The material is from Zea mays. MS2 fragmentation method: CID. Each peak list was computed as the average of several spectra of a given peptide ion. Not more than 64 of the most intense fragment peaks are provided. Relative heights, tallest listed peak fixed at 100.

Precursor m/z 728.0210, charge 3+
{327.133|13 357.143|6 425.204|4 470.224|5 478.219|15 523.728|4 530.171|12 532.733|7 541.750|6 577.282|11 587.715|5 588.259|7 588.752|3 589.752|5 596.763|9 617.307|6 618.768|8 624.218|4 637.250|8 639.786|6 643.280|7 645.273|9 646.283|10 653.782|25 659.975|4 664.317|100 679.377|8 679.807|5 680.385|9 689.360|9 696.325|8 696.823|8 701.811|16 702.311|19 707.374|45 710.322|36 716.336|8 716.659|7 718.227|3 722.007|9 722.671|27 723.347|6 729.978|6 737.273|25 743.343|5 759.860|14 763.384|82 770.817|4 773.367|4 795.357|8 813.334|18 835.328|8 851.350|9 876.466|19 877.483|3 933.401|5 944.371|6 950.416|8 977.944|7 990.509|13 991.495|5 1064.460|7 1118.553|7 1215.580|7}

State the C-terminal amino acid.
Residue: arginine (R).

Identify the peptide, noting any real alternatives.
QVDQHNEVNQNLVSVTDSR, almost certain, 99%

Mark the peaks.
{"357.143": "internal NQN", "470.224": "internal NQNL", "478.219": "y4", "523.728": "b9-H2O++", "532.733": "b9++", "577.282": "y5", "596.763": "b10++", "645.273": "b11-NH3++", "653.782": "b11++", "664.317": "y6", "701.811": "b12-NH3++", "702.311": "b12-NH3++ 13C", "710.322": "b12++", "722.007": "precursor-H2O+++", "759.860": "b13++", "763.384": "y7", "851.350": "b7", "876.466": "y8", "877.483": "y8 13C", "933.401": "b8-NH3", "950.416": "b8", "977.944": "y17++", "990.509": "y9", "1064.460": "b9", "1118.553": "y10", "1215.580": "y11-NH3"}

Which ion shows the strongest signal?
Peak at m/z 664.317, assigned y6: the last 6 residues (SVTDSR), charge 1+.

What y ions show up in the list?
y4, y5, y6, y7, y8, y9, y10 and y17.